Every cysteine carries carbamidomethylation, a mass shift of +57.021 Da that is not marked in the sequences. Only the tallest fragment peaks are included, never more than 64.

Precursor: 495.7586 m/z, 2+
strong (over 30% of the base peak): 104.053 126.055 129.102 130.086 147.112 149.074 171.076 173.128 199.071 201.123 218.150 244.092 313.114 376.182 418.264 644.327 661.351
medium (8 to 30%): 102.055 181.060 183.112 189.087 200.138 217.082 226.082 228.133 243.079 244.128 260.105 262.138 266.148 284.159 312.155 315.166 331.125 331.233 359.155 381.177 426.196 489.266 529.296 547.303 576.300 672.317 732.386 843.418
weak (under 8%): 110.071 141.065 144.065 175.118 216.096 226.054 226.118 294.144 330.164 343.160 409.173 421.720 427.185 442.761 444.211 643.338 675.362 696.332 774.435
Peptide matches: {"ESINESLAK": 0.99}
Precursor error: -0.3 ppm | Bond coverage: 7 of 8 | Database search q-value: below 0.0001 | Protein: Fibronectin type-III domain-containing protein (HMPREF9195_00674, A0AA87NW58) | Neutral mass: 989.503 Da | Stretches of unproven order: E1-S2
Explained peaks: {"102.055": "a1", "129.102": "y1-18", "130.086": "y1-17", "147.112": "y1", "189.087": "a2", "199.071": "b2-18", "200.138": "y2-18", "201.123": "y2-17", "216.096": "NE-28 internal", "217.082": "b2", "218.150": "y2", "226.082": "NE-18 internal", "228.133": "IN internal", "244.092": "NE internal", "312.155": "b3-18", "313.114": "NES-18 internal", "315.166": "SIN internal", "330.164": "b3", "331.125": "NES internal", "331.233": "y3", "418.264": "y4", "426.196": "b4-18", "427.185": "b4-17", "444.211": "b4", "529.296": "y5-18", "547.303": "y5", "643.338": "y6-18", "644.327": "y6-17", "661.351": "y6", "774.435": "y7"}
Likely also present: MQGVSINDK [z=2] - b2 260.105, y2 262.138, y3 376.182, y4 489.266, y5 576.300, y6 675.362, y7 732.386

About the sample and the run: Experimental condition: material: cell pellet. Proteolysis was carried out with trypsin. The mass spectrometer used for acquisition was Q Exactive.